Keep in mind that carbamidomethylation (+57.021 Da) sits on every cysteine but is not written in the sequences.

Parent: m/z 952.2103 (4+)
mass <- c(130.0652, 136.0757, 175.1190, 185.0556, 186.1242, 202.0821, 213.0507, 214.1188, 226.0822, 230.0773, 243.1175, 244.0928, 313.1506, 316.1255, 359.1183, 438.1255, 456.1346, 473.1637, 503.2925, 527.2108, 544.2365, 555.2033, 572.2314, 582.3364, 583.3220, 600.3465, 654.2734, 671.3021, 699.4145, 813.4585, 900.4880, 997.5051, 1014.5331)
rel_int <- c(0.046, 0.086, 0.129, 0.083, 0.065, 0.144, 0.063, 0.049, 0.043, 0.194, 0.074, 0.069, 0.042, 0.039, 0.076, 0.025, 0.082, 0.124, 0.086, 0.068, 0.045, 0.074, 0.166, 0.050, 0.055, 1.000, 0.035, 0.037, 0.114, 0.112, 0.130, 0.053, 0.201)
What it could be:
1) DNENVVGEYSSELEKHQLYIDETVNSNVPTNIR | 0.90
PTMs: none | Theoretical neutral mass: 3804.8079 Da | Precursor mass error: +1.1 ppm | Explained intensity: 92% | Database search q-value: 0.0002 | Species: Equus caballus | Measured neutral mass: 3804.812 Da | Stretches of unproven order: D1-N2, G7-V24, T30-I32
Annotated peaks: y1+ 175.12 | y4+ 503.29 | y5+ 600.35 | y6+ 699.41 | y7+ 813.46 | y8+ 900.49 | y9+ 1014.53 | b2+ 230.08 | b3+ 359.12 | b4+ 473.16 | b5+ 572.23 | b6+ 671.30 | y5-H2O+ 582.34 | y5-NH3+ 583.32 | y9-NH3+ 997.51 | b2-NH3+ 213.05 | b4-NH3+ 456.13 | b5-NH3+ 555.20 | b6-NH3+ 654.27 | a2+ 202.08 | a5+ 544.24 | int. NV-CO 186.12 | int. NV 214.12 | int. NE-H2O 226.08 | int. NE 244.09 | int. PTN 313.15 | int. NSN 316.13 | immonium Y 136.08

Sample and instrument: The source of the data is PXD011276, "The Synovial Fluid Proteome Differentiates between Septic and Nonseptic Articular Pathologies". The origin of the sample is Equus caballus. Digestion was done with trypsin. Acquisition instrument: Q Exactive.